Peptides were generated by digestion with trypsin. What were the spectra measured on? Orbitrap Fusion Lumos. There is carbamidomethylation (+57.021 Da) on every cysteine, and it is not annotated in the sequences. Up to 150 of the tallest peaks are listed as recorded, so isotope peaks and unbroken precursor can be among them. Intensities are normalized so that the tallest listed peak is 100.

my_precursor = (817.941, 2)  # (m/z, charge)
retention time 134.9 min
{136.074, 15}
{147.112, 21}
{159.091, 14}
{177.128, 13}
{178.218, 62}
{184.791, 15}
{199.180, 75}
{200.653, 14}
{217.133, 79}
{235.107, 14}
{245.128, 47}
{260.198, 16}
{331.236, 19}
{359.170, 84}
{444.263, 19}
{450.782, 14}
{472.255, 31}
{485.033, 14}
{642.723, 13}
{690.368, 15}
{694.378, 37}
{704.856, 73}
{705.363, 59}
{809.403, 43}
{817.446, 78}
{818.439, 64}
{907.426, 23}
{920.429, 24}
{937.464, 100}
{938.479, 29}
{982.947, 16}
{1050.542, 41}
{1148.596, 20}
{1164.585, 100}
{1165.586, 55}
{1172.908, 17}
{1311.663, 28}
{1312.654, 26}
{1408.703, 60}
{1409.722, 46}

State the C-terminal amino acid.
The residue is lysine (K).

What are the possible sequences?
IIPFNIQDYAEALK
Chance of being right: 0.99

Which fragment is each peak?
imm(Y)	136.074
y1	147.112
a2	199.180
PF-CO internal	217.133
YA internal	235.107
PF internal	245.128
y2	260.198
y3	331.236
PFN internal	359.170
IPFN internal	472.255
y6	694.378
y12++	704.856
y12++ isotope	705.363
y7	809.403
y8-NH3	920.429
y8	937.464
y9	1050.542
y10	1164.585
y10 isotope	1165.586
y11	1311.663
y12	1408.703

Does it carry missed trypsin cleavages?
None were missed.